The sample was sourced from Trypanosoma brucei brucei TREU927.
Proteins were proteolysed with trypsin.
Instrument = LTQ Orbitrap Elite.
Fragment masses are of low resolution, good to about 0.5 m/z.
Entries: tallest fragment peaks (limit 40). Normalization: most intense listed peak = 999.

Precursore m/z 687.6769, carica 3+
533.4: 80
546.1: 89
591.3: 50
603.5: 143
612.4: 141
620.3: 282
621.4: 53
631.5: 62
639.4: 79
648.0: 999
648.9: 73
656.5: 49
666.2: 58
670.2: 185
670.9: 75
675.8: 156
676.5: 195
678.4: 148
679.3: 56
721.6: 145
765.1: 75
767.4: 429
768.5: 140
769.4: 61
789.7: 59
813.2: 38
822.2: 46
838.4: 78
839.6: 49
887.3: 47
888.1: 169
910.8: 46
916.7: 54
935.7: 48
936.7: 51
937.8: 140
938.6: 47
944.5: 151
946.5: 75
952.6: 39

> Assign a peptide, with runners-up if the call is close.
AVAEILHNSSSNAFSNMLR, 99%

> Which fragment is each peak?
533.4: y4, 620.3: y5, 767.4: y6, 838.4: y7, 952.6: y8, 612.4: b12^2+, 648.0: b13^2+, 721.6: b14^2+, 603.5: b12-18^2+, 621.4: y5 iso1, 768.5: y6 iso1